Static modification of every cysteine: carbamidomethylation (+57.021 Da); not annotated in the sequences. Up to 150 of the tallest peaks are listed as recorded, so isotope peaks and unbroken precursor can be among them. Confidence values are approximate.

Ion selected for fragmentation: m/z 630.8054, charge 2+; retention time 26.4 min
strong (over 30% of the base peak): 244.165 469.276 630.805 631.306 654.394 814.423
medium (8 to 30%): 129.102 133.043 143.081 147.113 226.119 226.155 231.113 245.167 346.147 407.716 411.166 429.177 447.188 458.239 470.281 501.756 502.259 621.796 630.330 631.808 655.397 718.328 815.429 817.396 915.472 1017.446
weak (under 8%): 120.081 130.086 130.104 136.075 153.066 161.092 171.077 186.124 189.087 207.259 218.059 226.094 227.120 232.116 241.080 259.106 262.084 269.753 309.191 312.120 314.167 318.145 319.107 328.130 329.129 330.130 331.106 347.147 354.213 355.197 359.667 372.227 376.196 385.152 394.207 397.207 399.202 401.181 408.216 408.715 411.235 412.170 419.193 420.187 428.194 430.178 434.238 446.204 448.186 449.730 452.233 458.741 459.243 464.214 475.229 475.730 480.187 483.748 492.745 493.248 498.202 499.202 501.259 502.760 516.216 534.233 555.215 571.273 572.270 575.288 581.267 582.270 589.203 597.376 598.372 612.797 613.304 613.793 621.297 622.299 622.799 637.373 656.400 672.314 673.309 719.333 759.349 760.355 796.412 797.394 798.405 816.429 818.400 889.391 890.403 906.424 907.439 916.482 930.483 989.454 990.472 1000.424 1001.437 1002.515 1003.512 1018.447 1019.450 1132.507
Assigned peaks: 120.081 imm F; 129.102 y1-H2O; 130.086 y1-NH3; 130.104 y1-H2O iso1; 133.043 imm C(cam); 147.113 y1; 161.092 internal ST-CO; 171.077 internal ST-H2O; 186.124 internal GK; 189.087 internal ST; 218.059 internal CG; 226.119 internal PQ; 226.155 y2-H2O; 227.120 internal PQ iso1; 231.113 a2; 232.116 a2 iso1; 244.165 y2; 245.167 y2 iso1; 259.106 b2; 262.084 internal TC; 318.145 a3; 319.107 internal TCG; 328.130 b3-H2O; 354.213 y3-H2O; 355.197 y3-NH3; 372.227 y3; 399.202 y7-NH3++; 407.716 y7++; 408.216 y7++ iso1; 408.715 y7++ iso2; 411.235 internal GKPQ; 419.193 a4; 429.177 b4-H2O; 430.178 b4-H2O iso1; 447.188 b4; 449.730 y8-NH3++; 458.239 y8++; 458.741 y8++ iso1; 459.243 y8++ iso2; 469.276 y4; 470.281 y4 iso1; 492.745 y9-H2O++; 501.756 y9++; 502.259 y9++ iso1; 502.760 y9++ iso2; 575.288 y10++; 589.203 b5-H2O; 597.376 y5; 621.796 p-H2O++; 622.299 p-H2O++ iso1; 622.799 p-H2O++ iso2; 630.805 p++; 631.306 p++ iso1; 631.808 p++ iso2; 637.373 y6-NH3; 654.394 y6; 655.397 y6 iso1; 656.400 y6 iso2; 797.394 y7-NH3; 814.423 y7; 815.429 y7 iso1; 816.429 y7 iso2; 889.391 b8; 890.403 b8 iso1; 915.472 y8; 916.482 y8 iso1; 989.454 a9; 1000.424 b9-NH3; 1017.446 b9; 1018.447 b9 iso1; 1019.450 b9 iso2
Sequence: (-17.03)-QFSTCGKPQPK
Assignment confidence: 0.99
Next best: none close
Modified residues: cyclisation to pyroglutamate on the N-terminus; Calculated mass: 1259.5969 Da; Share of listed intensity explained: 77%; Bonds covered: 10 of 10; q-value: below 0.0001; Residues whose order the peaks leave open: none

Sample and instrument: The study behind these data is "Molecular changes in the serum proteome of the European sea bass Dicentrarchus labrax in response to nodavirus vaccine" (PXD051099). Sample source (organism): Dicentrarchus labrax. The enzyme used for digestion was trypsin. The instrument used was Orbitrap Exploris 480.